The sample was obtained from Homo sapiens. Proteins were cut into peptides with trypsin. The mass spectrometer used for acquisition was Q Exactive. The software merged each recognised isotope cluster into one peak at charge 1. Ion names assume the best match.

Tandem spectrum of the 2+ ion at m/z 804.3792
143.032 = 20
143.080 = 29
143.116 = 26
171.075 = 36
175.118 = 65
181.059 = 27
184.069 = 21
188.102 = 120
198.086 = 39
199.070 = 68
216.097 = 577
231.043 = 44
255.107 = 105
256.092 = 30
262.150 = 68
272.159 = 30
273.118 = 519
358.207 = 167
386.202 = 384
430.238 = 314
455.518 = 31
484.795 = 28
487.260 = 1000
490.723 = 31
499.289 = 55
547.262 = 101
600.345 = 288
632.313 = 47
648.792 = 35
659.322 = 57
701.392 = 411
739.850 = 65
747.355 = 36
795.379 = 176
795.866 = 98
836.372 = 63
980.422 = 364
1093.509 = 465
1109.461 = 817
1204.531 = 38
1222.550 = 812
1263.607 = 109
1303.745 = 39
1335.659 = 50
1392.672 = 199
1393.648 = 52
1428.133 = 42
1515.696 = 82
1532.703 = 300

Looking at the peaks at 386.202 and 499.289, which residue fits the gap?
Between the peaks lies a gap of 113.087, matching leucine or isoleucine (L/I), for which the residue mass is 113.084.

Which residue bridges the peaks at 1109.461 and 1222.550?
The distance between the peaks is 113.089, which fits the residue mass of leucine or isoleucine (L/I), 113.084.

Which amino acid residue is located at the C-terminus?
Arginine, R.

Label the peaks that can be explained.
175.12 = y1, 188.10 = a2, 198.09 = b2-18, 199.07 = b2-17, 216.10 = b2, 255.11 = b3-18, 256.09 = b3-17, 262.15 = y2, 272.16 = TGI internal, 273.12 = b3, 358.21 = a4, 386.20 = b4, 430.24 = y4, 487.26 = y5, 499.29 = b5, 600.35 = y6, 701.39 = y7, 747.36 = y12^2+, 795.38 = precursor-18^2+, 795.87 = precursor-17^2+, 1109.46 = y8, 1204.53 = y9-18, 1222.55 = y9

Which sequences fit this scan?
NTGIIC(gsh)TIGPASR, 90%

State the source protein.
Pyruvate kinase PKM (PKM, P14618), residues 44 to 56.

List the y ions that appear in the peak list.
y1, y2, y4, y5, y6, y7, y8, y9 and y12.

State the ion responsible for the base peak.
Ion y5 is the peak at m/z 487.260: the last 5 residues (GPASR), charge 1+.

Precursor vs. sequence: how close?
-0.3 ppm, based on a calculated m/z of 804.3794.